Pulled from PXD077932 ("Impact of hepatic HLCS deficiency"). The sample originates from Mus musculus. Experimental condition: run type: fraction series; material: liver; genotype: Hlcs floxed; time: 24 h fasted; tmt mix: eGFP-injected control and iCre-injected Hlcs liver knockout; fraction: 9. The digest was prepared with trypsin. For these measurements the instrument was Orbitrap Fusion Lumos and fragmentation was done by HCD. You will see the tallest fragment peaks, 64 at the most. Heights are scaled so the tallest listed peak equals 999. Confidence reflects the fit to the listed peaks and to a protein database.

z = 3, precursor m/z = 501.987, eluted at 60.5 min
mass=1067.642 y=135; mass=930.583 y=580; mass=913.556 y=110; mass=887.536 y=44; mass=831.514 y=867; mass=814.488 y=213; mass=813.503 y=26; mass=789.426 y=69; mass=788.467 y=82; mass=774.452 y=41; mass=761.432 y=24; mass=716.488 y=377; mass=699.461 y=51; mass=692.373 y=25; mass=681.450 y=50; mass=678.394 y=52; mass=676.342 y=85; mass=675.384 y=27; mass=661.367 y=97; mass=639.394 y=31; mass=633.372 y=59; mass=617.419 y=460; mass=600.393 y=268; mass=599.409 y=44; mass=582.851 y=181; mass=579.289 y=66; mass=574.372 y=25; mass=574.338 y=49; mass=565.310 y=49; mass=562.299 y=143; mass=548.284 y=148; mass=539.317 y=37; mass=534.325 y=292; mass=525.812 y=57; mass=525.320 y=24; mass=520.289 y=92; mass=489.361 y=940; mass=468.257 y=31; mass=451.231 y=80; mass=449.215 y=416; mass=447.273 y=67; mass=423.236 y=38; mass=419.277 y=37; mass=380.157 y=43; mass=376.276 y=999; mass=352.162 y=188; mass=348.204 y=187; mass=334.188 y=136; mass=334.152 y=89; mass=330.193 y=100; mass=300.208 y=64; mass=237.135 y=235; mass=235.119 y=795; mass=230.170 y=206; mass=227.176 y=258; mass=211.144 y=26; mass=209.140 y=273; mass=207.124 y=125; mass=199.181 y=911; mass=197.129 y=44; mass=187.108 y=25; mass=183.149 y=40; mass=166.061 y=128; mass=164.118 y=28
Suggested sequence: LILPHVDVQLK[+229.1629] - very strong
Elemental formula: C68[13C]4H123N16[15N]O17
Calculated monoisotopic mass: 1502.9387 Da
Intensity explained: 87%
Backbone bonds with an ion: 9 of 10
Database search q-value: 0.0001
From protein: Isocitrate dehydrogenase [NADP], mitochondrial (Idh2, P54071)
Protein positions: 70-80
Taxon: Mus musculus
Order not shown by the fragments: none
Fragment assignments:
- 376.276: y1
- 489.361: y2
- 199.181: a2
- 831.514: y5
- 235.119: int PH
- 930.583: y6
- 617.419: y3
- 449.215: int PHVD
- 716.488: y4
- 534.325: y7++
- 209.140: int HV-CO
- 600.393: y3-NH3
- 227.176: b2
- 237.135: int HV
- 814.488: y5-NH3
- 230.170: whole tag
- 352.162: int HVD
- 348.204: int LPH
- 582.851: y8++
- 548.284: int PHVDV
- 334.188: int PHV
- 1067.642: y7
- 207.124: int PH-CO
- 913.556: y6-NH3
- 676.342: int PHVDVQ
- 788.467: b7
- 451.231: int HVDV
- 447.273: int LPHV
- 525.812: y7-NH3++
- 699.461: y4-NH3
- 574.338: y8-NH3++
- 599.409: y3-H2O
- 887.536: b8
- 183.149: int LP-CO
- 639.394: y9++
- 211.144: int LP
- 813.503: y5-H2O
- 574.372: b5
- 525.320: y7-H2O++